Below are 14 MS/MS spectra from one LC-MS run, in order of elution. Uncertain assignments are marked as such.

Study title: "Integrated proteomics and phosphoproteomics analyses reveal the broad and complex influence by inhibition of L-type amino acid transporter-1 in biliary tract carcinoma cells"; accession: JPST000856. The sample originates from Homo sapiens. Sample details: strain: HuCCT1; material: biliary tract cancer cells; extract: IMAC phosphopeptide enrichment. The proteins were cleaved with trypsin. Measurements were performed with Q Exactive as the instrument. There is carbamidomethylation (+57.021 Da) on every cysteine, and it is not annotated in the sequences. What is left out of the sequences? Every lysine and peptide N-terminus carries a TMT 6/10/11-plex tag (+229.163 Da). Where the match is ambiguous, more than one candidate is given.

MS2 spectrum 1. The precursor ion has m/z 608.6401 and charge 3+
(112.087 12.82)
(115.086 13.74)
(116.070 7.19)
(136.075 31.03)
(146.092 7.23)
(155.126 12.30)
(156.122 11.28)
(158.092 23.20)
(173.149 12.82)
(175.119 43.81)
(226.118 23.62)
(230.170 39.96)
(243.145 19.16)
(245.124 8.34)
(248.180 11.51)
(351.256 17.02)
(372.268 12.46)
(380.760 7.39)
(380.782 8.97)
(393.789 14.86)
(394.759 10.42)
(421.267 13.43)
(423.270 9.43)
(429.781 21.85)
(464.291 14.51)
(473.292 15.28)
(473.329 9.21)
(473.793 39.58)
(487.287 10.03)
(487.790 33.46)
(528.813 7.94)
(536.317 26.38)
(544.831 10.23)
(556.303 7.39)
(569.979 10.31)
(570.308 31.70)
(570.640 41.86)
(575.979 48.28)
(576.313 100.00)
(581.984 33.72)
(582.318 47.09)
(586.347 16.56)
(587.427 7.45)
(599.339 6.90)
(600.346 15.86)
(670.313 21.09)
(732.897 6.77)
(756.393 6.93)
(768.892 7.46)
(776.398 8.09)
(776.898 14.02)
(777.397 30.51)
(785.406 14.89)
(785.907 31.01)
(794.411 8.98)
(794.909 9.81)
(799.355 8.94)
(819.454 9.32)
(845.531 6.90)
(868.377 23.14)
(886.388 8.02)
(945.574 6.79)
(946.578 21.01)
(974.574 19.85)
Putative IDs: {"KRDS(ph)QGTYSSR isolated at M+1": "40%", "KRDSQ(deam)GT(ph)YSSR": "10%", "something unlisted": "50%"}
Assigned peaks (best match):
R-NH3 immonium: 112.087
Y immonium: 136.075
y1-NH3: 158.092
y1: 175.119
tag ion: 230.170
y2-NH3: 245.124
b2 2+: 372.268
b3-NH3 2+: 421.267
b3 2+: 429.781
b4-H3PO4 2+: 464.291
b1: 587.427
y6: 670.313

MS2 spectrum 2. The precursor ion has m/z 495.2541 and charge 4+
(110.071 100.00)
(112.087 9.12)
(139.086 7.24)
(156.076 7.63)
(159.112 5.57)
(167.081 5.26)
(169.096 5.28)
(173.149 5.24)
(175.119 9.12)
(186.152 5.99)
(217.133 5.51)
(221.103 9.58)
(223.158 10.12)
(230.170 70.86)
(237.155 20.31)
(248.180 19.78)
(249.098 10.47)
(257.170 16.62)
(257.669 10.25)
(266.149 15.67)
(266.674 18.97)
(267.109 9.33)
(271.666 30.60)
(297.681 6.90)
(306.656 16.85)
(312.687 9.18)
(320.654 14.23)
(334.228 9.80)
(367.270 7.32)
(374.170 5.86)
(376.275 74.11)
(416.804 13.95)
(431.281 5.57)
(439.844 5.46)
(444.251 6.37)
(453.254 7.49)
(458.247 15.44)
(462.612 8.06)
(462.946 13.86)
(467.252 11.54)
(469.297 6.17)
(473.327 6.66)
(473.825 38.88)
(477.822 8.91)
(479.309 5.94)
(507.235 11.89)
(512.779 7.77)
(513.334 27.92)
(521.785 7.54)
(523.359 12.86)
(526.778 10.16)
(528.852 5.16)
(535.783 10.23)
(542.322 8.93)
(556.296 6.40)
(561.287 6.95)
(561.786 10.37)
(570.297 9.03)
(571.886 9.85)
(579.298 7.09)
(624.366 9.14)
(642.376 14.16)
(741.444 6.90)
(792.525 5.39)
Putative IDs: {"SRS(ph)PFEHSVEHK": "98%"}
Molecular formula: C78[13C]8H135N22[15N]2O27P; Calculated monoisotopic mass: 1976.9875 Da; Error: -0.1 ppm; Explained intensity: 54%; Bond coverage: 7 of 11; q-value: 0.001; Species: Homo sapiens; Order taken from the database: S1-R2, P4-E6, H7-S8
Assigned peaks:
H immonium: 110.071
R-NH3 immonium: 112.087
tag ion: 230.170
b2 2+: 237.155
internal EH-H2O: 249.098
y2 2+: 257.170
internal EH: 267.109
b3-H3PO4 2+: 271.666
y3-H2O 2+: 312.687
b3 2+: 320.654
internal PFE: 374.170
y1: 376.275
b6-H3PO4 2+: 458.247
b6 2+: 507.235
y2: 513.334
b7-H3PO4 2+: 526.778
b3-H3PO4: 542.322
b8-H3PO4 2+: 570.297
y3-H2O: 624.366
y3: 642.376
y4: 741.444

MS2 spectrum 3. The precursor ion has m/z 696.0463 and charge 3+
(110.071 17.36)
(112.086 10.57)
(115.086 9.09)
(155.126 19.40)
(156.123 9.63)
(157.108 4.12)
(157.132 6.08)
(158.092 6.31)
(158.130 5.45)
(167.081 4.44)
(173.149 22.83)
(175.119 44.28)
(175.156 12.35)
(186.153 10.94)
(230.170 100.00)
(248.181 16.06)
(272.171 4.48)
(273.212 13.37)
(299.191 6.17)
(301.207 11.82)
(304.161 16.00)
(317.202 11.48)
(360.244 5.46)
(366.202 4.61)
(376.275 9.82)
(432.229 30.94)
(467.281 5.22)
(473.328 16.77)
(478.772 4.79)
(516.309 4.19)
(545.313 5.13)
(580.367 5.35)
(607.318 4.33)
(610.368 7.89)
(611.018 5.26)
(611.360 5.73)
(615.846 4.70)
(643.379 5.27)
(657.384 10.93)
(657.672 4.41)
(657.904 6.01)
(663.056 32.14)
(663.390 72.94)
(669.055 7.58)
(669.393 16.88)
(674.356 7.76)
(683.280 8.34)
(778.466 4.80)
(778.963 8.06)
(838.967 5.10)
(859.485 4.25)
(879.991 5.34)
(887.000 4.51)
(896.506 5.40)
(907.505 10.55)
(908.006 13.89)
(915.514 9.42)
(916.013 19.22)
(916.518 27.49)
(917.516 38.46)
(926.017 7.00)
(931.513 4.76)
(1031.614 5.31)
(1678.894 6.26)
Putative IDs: {"SDIEKPKS(ph)EER isolated at M+1": "99%"}
Molecular formula: C78[13C]12H153N19[15N]3O31P; Calculated monoisotopic mass: 2084.1123 Da; Explained intensity: 45%; Bond coverage: 7 of 10; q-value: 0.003; Species: Homo sapiens; Order taken from the database: P6-E9
Assigned peaks:
R-NH3 immonium: 112.086
y1-H2O: 157.108
y1-NH3: 158.092
y1: 175.119
tag ion: 230.170
y2: 304.161
b1: 317.202
b2: 432.229
y6-H3PO4 2+: 478.772
b5 2+: 516.309
b3: 545.313
precursor-H3PO4 3+: 663.056
precursor-H3PO4 3+ isotope: 663.390
b4: 674.356
y9-H3PO4 2+: 778.466
y9-H3PO4 2+ isotope: 778.963
y5-H3PO4: 859.485
b5: 1031.614

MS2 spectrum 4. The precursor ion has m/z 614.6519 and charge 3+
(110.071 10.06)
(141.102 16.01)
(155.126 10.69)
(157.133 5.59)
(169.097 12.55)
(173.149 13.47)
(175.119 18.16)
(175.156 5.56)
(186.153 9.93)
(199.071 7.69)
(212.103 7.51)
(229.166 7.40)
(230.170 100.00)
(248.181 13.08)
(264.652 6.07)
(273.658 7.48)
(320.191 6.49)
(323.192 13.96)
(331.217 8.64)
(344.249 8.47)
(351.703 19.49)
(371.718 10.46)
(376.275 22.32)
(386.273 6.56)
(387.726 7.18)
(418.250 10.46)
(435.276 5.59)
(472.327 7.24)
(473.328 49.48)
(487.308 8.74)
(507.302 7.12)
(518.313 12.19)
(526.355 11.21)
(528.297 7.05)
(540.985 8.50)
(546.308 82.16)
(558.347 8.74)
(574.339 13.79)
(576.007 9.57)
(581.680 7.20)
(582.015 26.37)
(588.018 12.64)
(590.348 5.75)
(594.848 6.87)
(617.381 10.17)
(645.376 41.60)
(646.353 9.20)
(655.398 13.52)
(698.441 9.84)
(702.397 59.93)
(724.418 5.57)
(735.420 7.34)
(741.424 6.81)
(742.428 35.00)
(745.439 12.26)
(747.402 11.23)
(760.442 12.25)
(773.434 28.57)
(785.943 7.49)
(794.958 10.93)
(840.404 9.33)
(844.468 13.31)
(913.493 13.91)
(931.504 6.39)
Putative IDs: {"TSQVGAASAPAKES(ph)": "98%"}
Molecular formula: C69[13C]8H131N18[15N]2O29P; Calculated monoisotopic mass: 1840.9338 Da; Error: +0.1 ppm; Explained intensity: 53%; Bond coverage: 9 of 13; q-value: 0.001; Species: Homo sapiens; Order taken from the database: P10-S14
Assigned peaks:
tag ion: 230.170
y4-H3PO4 2+: 323.192
b1: 331.217
y5-H3PO4 2+: 371.718
b2: 418.250
a3: 518.313
internal PAK: 526.355
b3-H2O: 528.297
b3: 546.308
internal AKE: 558.347
y3-H3PO4: 574.339
a4: 617.381
b4: 645.376
internal PAKE: 655.398
b5: 702.397
y5-H3PO4: 742.428
a6: 745.439
b6: 773.434
y5: 840.404
b7: 844.468
b8-H2O: 913.493
b8: 931.504

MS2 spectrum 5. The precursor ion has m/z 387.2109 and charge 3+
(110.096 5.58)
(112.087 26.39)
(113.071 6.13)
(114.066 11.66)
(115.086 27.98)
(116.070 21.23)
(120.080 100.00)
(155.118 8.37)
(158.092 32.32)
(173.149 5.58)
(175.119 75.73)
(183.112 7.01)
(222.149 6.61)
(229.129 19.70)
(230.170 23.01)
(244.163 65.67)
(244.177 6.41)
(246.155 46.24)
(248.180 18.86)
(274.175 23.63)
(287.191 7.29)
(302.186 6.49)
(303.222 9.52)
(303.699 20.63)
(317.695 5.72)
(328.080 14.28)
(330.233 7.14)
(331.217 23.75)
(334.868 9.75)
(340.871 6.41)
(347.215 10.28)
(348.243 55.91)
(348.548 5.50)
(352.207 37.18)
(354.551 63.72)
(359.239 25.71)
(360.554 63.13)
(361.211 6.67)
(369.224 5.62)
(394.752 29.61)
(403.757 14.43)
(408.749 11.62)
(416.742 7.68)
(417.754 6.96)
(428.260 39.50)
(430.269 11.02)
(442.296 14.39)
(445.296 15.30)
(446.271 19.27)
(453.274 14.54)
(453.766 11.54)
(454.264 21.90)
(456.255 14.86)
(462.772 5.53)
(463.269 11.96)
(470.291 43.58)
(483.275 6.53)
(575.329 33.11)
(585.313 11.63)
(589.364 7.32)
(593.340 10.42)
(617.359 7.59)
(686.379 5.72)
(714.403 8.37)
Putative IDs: {"TRFS(ph)LAR": "99%"}
Molecular formula: C45[13C]4H84N14[15N]O15P; Calculated monoisotopic mass: 1158.6113 Da; Error: -0.4 ppm; Explained intensity: 53%; Bond coverage: 6 of 6; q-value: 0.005; Species: Homo sapiens; Order taken from the database: none
Assigned peaks:
R-NH3 immonium: 112.087
F immonium: 120.080
y1-NH3: 158.092
y1: 175.119
y2-NH3: 229.129
tag ion: 230.170
b2 2+: 244.163
y2: 246.155
a1: 303.222
b3 2+: 317.695
b1: 331.217
b4-H3PO4 2+: 352.207
precursor-H3PO4 3+: 354.551
y3: 359.239
b5-H3PO4 2+: 408.749
y4-H3PO4: 428.260
b2-NH3: 470.291
y5-H3PO4: 575.329
b3-NH3: 617.359

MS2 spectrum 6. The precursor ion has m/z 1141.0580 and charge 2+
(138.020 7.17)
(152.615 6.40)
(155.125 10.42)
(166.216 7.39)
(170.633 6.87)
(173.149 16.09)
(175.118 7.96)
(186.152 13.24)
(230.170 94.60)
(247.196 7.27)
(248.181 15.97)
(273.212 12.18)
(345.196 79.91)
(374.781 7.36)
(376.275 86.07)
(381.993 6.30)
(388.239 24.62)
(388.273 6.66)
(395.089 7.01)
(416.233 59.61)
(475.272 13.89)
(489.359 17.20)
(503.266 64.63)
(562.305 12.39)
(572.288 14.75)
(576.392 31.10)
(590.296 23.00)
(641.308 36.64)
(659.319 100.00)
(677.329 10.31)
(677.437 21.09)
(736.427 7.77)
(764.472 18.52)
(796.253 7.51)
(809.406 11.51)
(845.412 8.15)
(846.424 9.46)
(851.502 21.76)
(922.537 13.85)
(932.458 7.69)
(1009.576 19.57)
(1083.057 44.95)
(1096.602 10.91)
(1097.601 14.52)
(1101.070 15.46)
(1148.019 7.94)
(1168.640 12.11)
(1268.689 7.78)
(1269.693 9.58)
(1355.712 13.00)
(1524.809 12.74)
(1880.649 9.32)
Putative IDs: {"DASSSPAS(ph)TASSASSTSLK isolated at M+1": "60%", "DASSS(ph)PASTASSASSTSLK isolated at M+1": "20%", "DASSSPAST(ph)ASSASSTSLK isolated at M+1": "20%"}
Species: Homo sapiens
Assigned peaks (best match):
tag ion: 230.170
b1: 345.196
y1: 376.275
a2: 388.239
b2: 416.233
a3: 475.272
y2: 489.359
b3: 503.266
a4: 562.305
b4-H2O: 572.288
y3: 576.392
b4: 590.296
b5-H2O: 659.319
b5: 677.329
y4: 677.437
y5: 764.472
b7: 845.412
y6: 851.502
y7: 922.537
y8: 1009.576
y9: 1096.602
y9 isotope: 1097.601
y11: 1268.689
y11 isotope: 1269.693

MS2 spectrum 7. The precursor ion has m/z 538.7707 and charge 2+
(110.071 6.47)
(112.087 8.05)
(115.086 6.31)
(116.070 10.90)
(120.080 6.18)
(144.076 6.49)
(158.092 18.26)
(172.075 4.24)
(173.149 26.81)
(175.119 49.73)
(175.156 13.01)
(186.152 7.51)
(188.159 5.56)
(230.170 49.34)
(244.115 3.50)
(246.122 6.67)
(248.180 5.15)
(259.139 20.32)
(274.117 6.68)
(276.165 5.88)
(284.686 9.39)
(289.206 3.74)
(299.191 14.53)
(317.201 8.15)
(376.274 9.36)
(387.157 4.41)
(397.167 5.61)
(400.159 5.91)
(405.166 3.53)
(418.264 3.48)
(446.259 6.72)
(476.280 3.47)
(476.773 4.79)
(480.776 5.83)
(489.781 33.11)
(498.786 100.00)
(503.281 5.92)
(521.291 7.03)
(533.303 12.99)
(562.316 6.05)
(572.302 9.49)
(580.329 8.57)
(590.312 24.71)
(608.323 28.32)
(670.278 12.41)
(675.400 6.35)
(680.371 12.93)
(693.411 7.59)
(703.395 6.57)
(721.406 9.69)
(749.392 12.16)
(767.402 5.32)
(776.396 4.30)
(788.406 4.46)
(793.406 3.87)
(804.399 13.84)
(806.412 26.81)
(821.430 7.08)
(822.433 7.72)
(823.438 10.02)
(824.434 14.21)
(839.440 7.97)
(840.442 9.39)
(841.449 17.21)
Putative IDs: {"S(ph)FGSITR": "99%"}
Molecular formula: C41[13C]4H75N11[15N]O16P; Calculated monoisotopic mass: 1075.5266 Da; Error: +0.2 ppm; Explained intensity: 36%; Bond coverage: 5 of 6; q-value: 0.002; Species: Homo sapiens; Order taken from the database: S4-I5
Assigned peaks:
R-NH3 immonium: 112.087
F immonium: 120.080
y1-NH3: 158.092
y1: 175.119
tag ion: 230.170
y2-NH3: 259.139
y2: 276.165
b1: 397.167
b2-H3PO4: 446.259
y4: 476.280
precursor-H3PO4 2+: 489.781
b3-H3PO4: 503.281
y5: 533.303
b4-H3PO4: 590.312
b4-H2O: 670.278
y6: 680.371
b5-H3PO4: 703.395

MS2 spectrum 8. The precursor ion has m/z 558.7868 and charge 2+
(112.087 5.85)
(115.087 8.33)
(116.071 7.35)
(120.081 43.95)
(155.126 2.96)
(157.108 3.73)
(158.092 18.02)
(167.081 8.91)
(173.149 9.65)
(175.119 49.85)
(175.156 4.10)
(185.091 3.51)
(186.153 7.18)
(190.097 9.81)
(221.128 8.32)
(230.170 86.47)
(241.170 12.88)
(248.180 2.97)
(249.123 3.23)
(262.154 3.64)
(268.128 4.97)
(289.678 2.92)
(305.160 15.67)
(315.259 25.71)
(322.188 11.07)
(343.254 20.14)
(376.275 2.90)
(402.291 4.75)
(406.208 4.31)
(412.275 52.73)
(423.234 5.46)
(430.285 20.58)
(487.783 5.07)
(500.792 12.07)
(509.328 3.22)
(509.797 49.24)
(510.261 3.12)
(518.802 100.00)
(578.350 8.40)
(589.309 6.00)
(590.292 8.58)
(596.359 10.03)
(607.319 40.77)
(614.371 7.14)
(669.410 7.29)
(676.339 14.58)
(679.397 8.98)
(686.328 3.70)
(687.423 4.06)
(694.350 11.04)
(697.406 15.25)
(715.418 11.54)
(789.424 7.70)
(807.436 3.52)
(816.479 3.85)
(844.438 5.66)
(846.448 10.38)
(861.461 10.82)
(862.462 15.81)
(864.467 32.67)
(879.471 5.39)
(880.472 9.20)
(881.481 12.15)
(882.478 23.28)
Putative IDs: {"IS(ph)PSTFR": "99%"}
Molecular formula: C44[13C]4H79N11[15N]O16P; Calculated monoisotopic mass: 1115.5579 Da; Error: +1.0 ppm; Explained intensity: 53%; Bond coverage: 5 of 6; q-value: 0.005; Species: Homo sapiens; Order taken from the database: P3-S4
Assigned peaks:
R-NH3 immonium: 112.087
F immonium: 120.081
y1-H2O: 157.108
y1-NH3: 158.092
internal PS-H2O: 167.081
y1: 175.119
internal PS: 185.091
internal TF-CO: 221.128
tag ion: 230.170
internal TF: 249.123
y2-NH3: 305.160
a1: 315.259
y2: 322.188
b1: 343.254
y3-NH3: 406.208
b2-H3PO4: 412.275
y3: 423.234
b3-H3PO4: 509.328
precursor-H3PO4 2+: 509.797
y5-H2O: 589.309
y5-NH3: 590.292
b4-H3PO4: 596.359
y5: 607.319
b5-H3PO4: 697.406

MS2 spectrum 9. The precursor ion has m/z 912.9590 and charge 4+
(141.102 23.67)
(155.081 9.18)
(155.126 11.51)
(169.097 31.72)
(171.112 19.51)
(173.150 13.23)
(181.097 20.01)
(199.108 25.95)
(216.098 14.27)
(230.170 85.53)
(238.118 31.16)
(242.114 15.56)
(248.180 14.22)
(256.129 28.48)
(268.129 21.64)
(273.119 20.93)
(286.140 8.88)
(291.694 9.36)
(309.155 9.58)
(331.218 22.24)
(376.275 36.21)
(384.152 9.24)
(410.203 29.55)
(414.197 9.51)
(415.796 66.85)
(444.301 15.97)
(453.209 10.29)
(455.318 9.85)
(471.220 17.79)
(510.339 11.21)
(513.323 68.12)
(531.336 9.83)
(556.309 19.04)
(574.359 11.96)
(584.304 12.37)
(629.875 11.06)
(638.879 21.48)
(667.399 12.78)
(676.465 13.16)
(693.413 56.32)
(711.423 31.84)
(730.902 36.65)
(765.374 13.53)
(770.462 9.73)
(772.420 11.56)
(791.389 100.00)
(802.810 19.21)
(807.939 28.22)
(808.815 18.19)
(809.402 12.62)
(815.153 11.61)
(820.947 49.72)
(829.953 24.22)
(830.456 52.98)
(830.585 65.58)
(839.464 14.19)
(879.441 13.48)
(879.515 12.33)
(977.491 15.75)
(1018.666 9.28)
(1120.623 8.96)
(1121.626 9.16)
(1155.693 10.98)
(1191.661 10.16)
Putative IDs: {"TLS(ph)PTPASATAPTSQGIPTS(ph)DEESTPKK isolated at M+2": "60%", "TLSPT(ph)PASATAPTSQGIPTS(ph)DEESTPKK isolated at M+2": "10%", "TLS(ph)PTPASATAPTSQGIPT(ph)SDEESTPKK isolated at M+2": "10%", "something unlisted": "20%"}
Assigned peaks (best match):
tag ion: 230.170
internal PAS-H2O: 238.118
internal PAS: 256.129
internal PTS-H2O: 268.129
internal SQG: 273.119
internal PTS: 286.140
b1: 331.218
y1: 376.275
internal PTSQ: 414.197
y3 2+: 415.796
b2: 444.301
internal PTSQG: 471.220
b3-H3PO4: 513.323
y6 2+: 574.359
internal PTSQGI: 584.304
y7-H2O 2+: 629.875
y7 2+: 638.879
b5-H3PO4: 711.423
y9-H3PO4 2+: 730.902
b5-H2O: 791.389
b5: 809.402
y11-H3PO4 2+: 829.953
y11-H3PO4 2+ isotope: 830.456
y3: 830.585
b7-H3PO4: 879.515
b7: 977.491
y5: 1018.666

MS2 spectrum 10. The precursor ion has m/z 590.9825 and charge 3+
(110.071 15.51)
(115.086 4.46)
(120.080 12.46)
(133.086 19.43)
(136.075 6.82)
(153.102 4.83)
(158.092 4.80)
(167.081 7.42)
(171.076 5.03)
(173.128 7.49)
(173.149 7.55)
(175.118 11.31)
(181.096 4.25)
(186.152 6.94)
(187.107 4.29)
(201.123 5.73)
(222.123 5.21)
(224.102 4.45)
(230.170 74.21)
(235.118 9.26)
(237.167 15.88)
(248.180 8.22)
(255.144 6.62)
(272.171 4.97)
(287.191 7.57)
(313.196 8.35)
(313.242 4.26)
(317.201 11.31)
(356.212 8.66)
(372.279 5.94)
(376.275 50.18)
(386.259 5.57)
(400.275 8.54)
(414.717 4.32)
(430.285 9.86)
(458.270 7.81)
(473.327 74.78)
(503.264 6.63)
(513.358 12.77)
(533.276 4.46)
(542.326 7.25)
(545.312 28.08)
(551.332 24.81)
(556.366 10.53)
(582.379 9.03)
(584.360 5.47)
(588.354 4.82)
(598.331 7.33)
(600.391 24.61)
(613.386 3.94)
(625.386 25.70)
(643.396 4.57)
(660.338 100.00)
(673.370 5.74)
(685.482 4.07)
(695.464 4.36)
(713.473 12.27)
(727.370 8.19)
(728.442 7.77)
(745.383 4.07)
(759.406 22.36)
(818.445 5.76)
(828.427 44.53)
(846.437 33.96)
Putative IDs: {"SLDDVSLAST(ph)PK": "80%", "SLDDVSLAS(ph)TPK": "20%"}
Species: Homo sapiens
Assigned peaks (best match):
internal SL-CO: 173.128
internal VS: 187.107
internal SL: 201.123
tag ion: 230.170
y2 2+: 237.167
b1: 317.201
y1: 376.275
b2: 430.285
y2: 473.327
b3: 545.312
y3-H3PO4: 556.366
y4-H3PO4: 643.396
b4: 660.338
b5: 759.406
a6: 818.445
b6-H2O: 828.427
b6: 846.437

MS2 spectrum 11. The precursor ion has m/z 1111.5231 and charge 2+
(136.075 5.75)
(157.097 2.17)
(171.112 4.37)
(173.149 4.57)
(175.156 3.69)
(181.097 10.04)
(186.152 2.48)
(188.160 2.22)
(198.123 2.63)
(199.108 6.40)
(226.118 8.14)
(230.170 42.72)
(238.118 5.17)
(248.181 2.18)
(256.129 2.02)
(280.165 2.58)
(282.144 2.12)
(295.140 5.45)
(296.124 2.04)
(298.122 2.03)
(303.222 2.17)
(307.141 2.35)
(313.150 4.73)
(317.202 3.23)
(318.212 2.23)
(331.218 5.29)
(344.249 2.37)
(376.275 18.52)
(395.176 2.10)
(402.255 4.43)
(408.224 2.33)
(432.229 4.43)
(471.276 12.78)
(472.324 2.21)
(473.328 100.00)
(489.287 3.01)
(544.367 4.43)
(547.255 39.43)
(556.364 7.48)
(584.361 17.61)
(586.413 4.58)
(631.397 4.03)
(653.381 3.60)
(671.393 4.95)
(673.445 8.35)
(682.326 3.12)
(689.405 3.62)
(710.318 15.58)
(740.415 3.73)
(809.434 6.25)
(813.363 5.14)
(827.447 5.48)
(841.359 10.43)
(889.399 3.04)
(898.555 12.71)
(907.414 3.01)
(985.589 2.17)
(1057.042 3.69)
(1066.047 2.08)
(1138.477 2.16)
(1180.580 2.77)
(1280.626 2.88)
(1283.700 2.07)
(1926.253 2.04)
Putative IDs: {"SDDYMPMS(ph)PASVSAPK isolated at M+1": "98%"}
Molecular formula: C87[13C]8H152N19[15N]2O33PS2; Calculated monoisotopic mass: 2220.0250 Da; Explained intensity: 56%; Bond coverage: 10 of 15; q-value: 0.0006; Species: Homo sapiens; Order taken from the database: P6-S8, P9-V12
Assigned peaks:
Y immonium: 136.075
tag ion: 230.170
internal PAS-H2O: 238.118
internal PAS: 256.129
b1: 317.202
y1: 376.275
b2: 432.229
y2: 473.328
y3: 544.367
b3: 547.255
y4: 631.397
y11-NH3 2+: 682.326
b4: 710.318
a5: 813.363
b5: 841.359
y8: 985.589
b8-H3PO4: 1138.477

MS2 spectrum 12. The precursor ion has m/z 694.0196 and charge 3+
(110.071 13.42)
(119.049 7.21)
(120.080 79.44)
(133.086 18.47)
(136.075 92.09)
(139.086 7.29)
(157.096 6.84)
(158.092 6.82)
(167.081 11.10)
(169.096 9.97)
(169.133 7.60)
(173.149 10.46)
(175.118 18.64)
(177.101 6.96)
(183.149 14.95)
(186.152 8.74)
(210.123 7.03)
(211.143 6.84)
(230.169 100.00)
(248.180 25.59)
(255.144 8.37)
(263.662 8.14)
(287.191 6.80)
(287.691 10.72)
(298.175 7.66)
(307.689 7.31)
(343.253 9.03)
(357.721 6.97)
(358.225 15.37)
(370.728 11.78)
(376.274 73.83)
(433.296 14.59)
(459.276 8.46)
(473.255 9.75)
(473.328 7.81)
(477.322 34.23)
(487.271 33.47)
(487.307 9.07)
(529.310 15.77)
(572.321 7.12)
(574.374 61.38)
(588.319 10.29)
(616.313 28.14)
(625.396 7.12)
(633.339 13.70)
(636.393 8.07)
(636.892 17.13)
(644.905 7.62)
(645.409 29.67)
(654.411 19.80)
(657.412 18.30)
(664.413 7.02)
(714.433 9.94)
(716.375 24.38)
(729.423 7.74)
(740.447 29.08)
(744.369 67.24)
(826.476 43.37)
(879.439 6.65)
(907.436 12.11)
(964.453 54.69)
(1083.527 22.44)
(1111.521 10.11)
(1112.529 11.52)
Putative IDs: {"GAEEQYGFLTT(ph)PTK": "95%", "GAEEQYGFLT(ph)TPTK": "5%"}
Molecular formula: C85[13C]8H145N18[15N]2O31P; Calculated monoisotopic mass: 2079.0331 Da; Error: +1.8 ppm; Explained intensity: 60%; Bond coverage: 11 of 13; Species: Homo sapiens; Order taken from the database: L9-T11
Assigned peaks (best match):
F immonium: 120.080
Y immonium: 136.075
tag ion: 230.169
b1: 287.191
y3 2+: 287.691
b2: 358.225
y1: 376.274
a3: 459.276
y2: 477.322
b3: 487.271
y3: 574.374
a4: 588.319
b4: 616.313
y4-H3PO4: 657.412
a5: 716.375
b5: 744.369
a6: 879.439
b6: 907.436
b7: 964.453
a8: 1083.527
b8: 1111.521
b8 isotope: 1112.529

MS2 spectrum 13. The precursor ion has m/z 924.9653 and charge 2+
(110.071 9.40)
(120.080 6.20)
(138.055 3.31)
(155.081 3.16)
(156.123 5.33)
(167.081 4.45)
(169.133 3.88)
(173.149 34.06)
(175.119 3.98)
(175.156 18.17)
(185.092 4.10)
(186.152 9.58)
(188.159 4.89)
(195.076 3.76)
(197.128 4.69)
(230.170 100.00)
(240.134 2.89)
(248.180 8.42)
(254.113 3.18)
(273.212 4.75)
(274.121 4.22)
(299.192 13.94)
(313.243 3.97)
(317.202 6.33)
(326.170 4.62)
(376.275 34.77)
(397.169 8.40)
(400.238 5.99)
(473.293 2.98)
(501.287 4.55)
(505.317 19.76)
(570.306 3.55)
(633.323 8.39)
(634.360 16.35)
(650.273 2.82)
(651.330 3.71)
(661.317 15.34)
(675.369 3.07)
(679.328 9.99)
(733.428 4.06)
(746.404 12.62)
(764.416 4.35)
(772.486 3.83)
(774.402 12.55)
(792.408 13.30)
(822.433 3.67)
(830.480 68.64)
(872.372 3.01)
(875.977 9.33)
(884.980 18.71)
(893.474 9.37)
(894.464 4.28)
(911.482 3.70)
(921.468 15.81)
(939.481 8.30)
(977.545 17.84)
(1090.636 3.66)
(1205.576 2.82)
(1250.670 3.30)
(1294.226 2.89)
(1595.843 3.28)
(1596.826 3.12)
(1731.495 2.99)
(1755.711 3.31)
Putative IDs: {"S(ph)TTCLFPVEEK": "75%", "ST(ph)TCLFPVEEK": "15%", "STT(ph)CLFPVEEK": "10%"}
Species: Homo sapiens
Assigned peaks (best match):
F immonium: 120.080
tag ion: 230.170
internal PVE: 326.170
y1: 376.275
b1: 397.169
b2-H3PO4: 400.238
b3-H3PO4: 501.287
y2: 505.317
y3: 634.360
b4-H3PO4: 661.317
y4: 733.428
b5-H3PO4: 774.402
y5: 830.480
b5: 872.372
precursor-H3PO4 2+: 875.977
b6-H3PO4: 921.468
y6: 977.545
y7: 1090.636
y8: 1250.670

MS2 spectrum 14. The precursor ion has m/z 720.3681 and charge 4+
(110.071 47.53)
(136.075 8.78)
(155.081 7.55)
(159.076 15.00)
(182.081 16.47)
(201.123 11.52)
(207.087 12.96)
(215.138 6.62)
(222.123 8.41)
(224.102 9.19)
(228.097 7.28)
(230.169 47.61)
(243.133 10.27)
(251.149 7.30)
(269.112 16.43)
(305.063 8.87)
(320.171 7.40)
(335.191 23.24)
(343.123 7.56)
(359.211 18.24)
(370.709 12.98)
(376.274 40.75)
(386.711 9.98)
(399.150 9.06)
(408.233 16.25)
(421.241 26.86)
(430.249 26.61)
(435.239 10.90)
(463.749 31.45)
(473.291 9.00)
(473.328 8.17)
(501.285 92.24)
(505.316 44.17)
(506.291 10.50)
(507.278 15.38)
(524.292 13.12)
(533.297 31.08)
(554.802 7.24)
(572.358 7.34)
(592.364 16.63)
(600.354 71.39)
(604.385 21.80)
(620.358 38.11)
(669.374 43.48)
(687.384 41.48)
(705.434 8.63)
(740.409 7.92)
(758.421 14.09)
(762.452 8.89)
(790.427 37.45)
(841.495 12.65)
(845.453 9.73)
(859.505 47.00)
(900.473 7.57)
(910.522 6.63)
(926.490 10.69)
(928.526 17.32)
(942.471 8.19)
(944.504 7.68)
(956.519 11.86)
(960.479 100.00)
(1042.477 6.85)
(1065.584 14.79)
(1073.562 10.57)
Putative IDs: {"EAAVSASDILQESAIHS(ph)PGTVEK isolated at M+1": "90%", "EAAVSASDILQ(deam)ESAIHS(ph)PGTVEK": "5%"}
Molecular formula: C115[13C]8H204N29[15N]2O45P; Calculated monoisotopic mass: 2876.4574 Da; Explained intensity: 66%; Bond coverage: 16 of 22; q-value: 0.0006; Species: Homo sapiens; Order taken from the database: L10-H16
Assigned peaks (best match):
H immonium: 110.071
internal PG: 155.081
internal SA: 159.076
internal TV: 201.123
tag ion: 230.169
internal IH: 251.149
internal HS(ph): 305.063
b1: 359.211
y1: 376.274
b2: 430.249
a3: 473.291
b3: 501.285
y2: 505.316
y8-H3PO4 2+: 533.297
a4: 572.358
b4: 600.354
y3: 604.385
b5-H2O: 669.374
b5: 687.384
y4: 705.434
b6-H2O: 740.409
b6: 758.421
y5: 762.452
y6-H2O: 841.495
b7: 845.453
y6: 859.505
b16 2+: 926.490
y7-H3PO4: 928.526
b8-H2O: 942.471
b8: 960.479
y8-H3PO4: 1065.584
b9: 1073.562